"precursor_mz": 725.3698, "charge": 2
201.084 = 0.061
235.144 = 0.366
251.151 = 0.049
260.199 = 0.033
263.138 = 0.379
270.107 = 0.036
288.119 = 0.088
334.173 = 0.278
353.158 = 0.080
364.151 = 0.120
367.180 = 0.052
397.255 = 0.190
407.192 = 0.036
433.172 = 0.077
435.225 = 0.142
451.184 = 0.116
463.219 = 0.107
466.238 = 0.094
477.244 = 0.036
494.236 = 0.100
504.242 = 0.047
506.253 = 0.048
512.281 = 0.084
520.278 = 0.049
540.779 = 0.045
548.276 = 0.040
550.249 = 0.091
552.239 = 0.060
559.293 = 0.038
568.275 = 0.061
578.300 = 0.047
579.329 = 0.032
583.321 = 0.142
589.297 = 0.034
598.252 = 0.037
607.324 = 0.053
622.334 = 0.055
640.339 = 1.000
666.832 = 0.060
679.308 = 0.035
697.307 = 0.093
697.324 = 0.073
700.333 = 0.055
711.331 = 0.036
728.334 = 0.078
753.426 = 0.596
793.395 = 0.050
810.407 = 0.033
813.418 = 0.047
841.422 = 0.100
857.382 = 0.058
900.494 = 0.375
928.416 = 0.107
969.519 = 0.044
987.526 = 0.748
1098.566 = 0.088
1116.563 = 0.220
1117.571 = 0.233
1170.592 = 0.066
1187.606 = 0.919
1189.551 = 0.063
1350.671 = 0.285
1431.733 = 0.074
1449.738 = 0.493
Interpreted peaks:
a2: 235.144
internal HL: 251.151
y2: 260.199
b2: 263.138
internal AES-H2O: 270.107
internal AES: 288.119
b3: 334.173
internal YAE: 364.151
y3: 397.255
a4: 435.225
internal YAES: 451.184
b4: 463.219
y4: 512.281
b5: 550.249
y5: 583.321
y6-H2O: 622.334
y6: 640.339
y12-H2O 2+: 666.832
b6-H2O: 679.308
b6: 697.324
y7: 753.426
b7: 810.407
y8: 900.494
y9-H2O: 969.519
y9: 987.526
y10-H2O: 1098.566
y10: 1116.563
y10 13C: 1117.571
y11-NH3: 1170.592
y11: 1187.606
y12: 1350.671
p: 1449.738
Peptide call: VYAESFLGADHLK
Chance of being right: 99%
Modifications: none; Monoisotopic mass: 1448.7300 Da; Intensity explained: 80%; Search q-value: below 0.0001; From protein: Phosphoglucomutase (CCNA_00083, A0A0H3C2P3); Location: 518-530; Protein's organism: Caulobacter vibrioides; Order not fixed by the main ion series: L12-K13

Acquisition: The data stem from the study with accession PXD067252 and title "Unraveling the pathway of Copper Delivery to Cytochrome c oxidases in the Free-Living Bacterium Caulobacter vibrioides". Biological source: Caulobacter vibrioides NA1000. The proteins underwent trypsin digestion. Acquired on timsTOF Pro.